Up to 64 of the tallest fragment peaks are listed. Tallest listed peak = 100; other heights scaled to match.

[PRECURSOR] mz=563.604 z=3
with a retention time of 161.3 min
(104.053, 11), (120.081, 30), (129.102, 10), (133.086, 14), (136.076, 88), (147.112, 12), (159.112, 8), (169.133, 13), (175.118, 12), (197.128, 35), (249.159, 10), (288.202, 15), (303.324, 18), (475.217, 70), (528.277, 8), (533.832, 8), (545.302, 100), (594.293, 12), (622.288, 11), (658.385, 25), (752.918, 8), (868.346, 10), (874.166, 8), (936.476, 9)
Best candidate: (+26.02)-IGYDFMDYLGAELR
Probability correct: 0.45
Other possibilities: (+26.02)-LGYDFMDYLGAELR, probability 0.45
The sequence fits with Ile and with Leu.
Peak annotations (first sequence): 104.053 (imm(M)); 120.081 (imm(F)); 136.076 (imm(Y)); 169.133 (a2); 175.118 (y1); 197.128 (b2); 288.202 (y2); 475.217 (b4); 528.277 (y5-NH3); 545.302 (y5); 594.293 (a5); 622.288 (b5); 658.385 (y6); 868.346 (b7); 936.476 (y8)

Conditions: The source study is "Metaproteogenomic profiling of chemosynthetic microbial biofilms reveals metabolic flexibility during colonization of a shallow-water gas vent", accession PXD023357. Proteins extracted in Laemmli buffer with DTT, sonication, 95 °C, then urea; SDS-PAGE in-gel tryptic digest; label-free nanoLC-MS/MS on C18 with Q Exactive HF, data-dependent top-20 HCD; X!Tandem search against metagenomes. The proteins had been digested by trypsin.